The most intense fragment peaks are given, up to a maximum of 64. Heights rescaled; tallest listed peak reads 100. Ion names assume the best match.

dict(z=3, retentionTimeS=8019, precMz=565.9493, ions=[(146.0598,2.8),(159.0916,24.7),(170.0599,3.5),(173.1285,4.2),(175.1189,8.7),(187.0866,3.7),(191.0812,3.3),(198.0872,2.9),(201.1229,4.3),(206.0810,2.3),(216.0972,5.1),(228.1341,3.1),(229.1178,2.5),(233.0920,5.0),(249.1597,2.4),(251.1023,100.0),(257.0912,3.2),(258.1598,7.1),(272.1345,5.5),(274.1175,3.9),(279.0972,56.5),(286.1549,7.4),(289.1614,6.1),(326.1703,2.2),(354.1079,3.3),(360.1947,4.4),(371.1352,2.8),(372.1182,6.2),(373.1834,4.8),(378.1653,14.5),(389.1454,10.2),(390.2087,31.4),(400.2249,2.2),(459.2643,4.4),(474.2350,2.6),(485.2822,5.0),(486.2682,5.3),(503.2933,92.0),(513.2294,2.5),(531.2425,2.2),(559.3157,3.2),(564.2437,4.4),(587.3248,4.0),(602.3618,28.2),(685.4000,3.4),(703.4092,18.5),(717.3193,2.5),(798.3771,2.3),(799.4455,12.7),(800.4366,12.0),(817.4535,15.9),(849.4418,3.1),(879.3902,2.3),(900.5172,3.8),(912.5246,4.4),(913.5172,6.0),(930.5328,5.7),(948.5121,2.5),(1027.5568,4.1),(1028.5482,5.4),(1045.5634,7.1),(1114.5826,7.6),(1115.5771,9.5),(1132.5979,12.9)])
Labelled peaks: 251.1023 = a2, 503.2933 = y4, 279.0972 = b2, 390.2087 = y3, 602.3618 = y5, 159.0916 = W immonium, 703.4092 = y6, 817.4535 = y7, 378.1653 = b3, 1132.5979 = y10, 799.4455 = y7-H2O, 389.1454 = WSD internal, 1115.5771 = y10-NH3, 175.1189 = y1, 1114.5826 = y10-H2O, 286.1549 = VW internal, 258.1598 = VW-CO internal, 1045.5634 = y9, 289.1614 = y2, 913.5172 = y8-NH3, 930.5328 = y8, 272.1345 = y2-NH3, 486.2682 = y4-NH3, 216.0972 = NT internal, 485.2822 = y4-H2O, 373.1834 = y3-NH3, 564.2437 = b4, 912.5246 = y8-H2O, 201.1229 = TV internal, 173.1285 = TV-CO internal, 1027.5568 = y9-H2O, 274.1175 = WS internal, 685.4000 = y6-H2O, 228.1341 = LN internal, 198.0872 = NT-H2O internal, 371.1352 = WSD-H2O internal, 229.1178 = DL internal, 879.3902 = b7, 400.2249 = y7-H2O²⁺
Sequence: DYVWSDLNTVLTNR [99%]
Monoisotopic mass: 1694.8264 Da | Precursor error: -0.2 ppm | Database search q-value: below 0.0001 | Taxon: Bdellovibrio bacteriovorus | Residues whose order the peaks leave open: D1-Y2

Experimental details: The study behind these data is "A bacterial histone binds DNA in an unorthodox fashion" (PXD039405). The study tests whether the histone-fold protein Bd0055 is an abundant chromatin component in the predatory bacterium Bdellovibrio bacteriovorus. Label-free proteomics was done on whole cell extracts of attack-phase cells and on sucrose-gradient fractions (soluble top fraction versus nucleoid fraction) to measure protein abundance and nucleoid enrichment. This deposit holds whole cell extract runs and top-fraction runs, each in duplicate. Sample details: organism: Bdellovibrio bacteriovorus; material: cells; extract: whole cell extract; method: Q Exactive, HCD, 120 min gradient. The protease here was trypsin. Ion dissociation was performed by HCD.